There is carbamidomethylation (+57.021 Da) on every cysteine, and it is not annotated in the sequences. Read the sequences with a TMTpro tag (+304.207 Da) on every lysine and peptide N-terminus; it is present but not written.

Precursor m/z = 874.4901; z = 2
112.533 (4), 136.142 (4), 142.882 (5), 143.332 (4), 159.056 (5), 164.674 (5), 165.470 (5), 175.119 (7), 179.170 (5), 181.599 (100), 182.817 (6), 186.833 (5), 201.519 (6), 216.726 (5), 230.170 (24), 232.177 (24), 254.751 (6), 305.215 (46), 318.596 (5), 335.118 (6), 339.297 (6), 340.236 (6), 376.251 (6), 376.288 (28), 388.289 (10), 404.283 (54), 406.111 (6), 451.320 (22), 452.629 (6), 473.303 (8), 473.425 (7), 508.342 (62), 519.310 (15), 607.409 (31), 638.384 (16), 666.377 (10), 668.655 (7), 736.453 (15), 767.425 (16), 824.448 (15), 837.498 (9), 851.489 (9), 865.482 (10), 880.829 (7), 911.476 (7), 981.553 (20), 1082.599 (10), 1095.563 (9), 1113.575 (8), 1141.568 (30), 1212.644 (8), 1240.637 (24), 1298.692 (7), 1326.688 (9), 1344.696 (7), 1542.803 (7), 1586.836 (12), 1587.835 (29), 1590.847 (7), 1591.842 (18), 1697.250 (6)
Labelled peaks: 451.32: y1; 508.34: y2; 607.41: y3; 736.45: y4; 837.50: y5; 981.55: y7; 1082.60: y8; 1344.70: y10; 404.28: b1; 519.31: b2; 666.38: b3; 767.43: b4; 824.45: b5; 911.48: b6; 1141.57: b8; 1240.64: b9; 1212.64: y9-NH3; 1326.69: y10-H2O; 376.29: a1; 638.38: a3; 1113.58: a8; 865.48: precursor-H2O(2+); 305.22: intact tag
Ranking: {"VS[Formyl]FTGSTEVGK": "85%", "anything else": "15%"}
Modified residues: formylation on S2
Elemental formula: C65[13C]14H128N14[15N]4O25
Monoisotopic mass: 1746.9649 Da
Precursor error: +0.4 ppm
Bonds covered: 10 of 10
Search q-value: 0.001
Precursor neutral mass: 1746.966 Da

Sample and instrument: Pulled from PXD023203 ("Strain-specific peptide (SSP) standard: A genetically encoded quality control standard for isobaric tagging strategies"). The specimen is from Mus musculus. Conditions of this sample: material: liver; mixed channels: liver from 8 mouse strains (129S1/SvImJ, A/J, C57BL/6J, CAST/EiJ, NOD/ShiLtJ, NZO/HlLtJ, PWK/PhJ, WSB/EiJ). Digestion: trypsin. The measurements used Orbitrap Eclipse as the mass spectrometer and HCD for fragmentation.